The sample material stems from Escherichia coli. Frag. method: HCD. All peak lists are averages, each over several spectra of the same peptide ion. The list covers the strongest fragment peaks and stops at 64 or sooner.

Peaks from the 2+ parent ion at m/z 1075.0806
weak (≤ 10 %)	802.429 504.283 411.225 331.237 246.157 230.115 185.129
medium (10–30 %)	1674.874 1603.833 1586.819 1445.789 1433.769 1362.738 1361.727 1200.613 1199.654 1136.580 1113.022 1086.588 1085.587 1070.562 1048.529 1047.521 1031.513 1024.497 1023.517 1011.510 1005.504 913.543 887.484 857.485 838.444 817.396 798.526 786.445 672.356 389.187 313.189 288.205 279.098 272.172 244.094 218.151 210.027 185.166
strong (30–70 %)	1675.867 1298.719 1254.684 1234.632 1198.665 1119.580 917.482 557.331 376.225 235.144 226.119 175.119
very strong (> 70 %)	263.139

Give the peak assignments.
263.139 [b2]; 557.331 [y5]; 376.225 [b3]; 235.144 [a2]; 1675.867 [y16 M+1]; 1198.665 [y11]; 1445.789 [b14-18]; 1603.833 [y15]; 1086.588 [y10 M+1]; 1085.587 [y10]; 1199.654 [y11 M+1]; 1674.874 [y16]; 1362.738 [y12 M+1]; 1361.727 [y12]; 913.543 [y8]; 218.151 [y2]; 887.484 [y17(2+)]; 1586.819 [y15-17]; 672.356 [y12-18(2+)]; 331.237 [y3]; 802.429 [y15(2+)]; 411.225 [internal-PELA]; 185.129 [internal-LA]

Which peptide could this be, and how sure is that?
YVIVAGNAYLGDKVEPELAK
ID confidence: firm, 99%

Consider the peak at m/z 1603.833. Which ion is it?
The ion y15 accounts for m/z 1603.833: the last 15 residues (GNAYLGDKVEPELAK), charge 1+.

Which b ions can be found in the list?
b2 and b3.

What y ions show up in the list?
y2, y3, y5, y8, y10, y11, y12, y15, y16 and y17.

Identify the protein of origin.
Gamma-glutamylputrescine oxidoreductase (puuB, P37906), residues 229 to 248.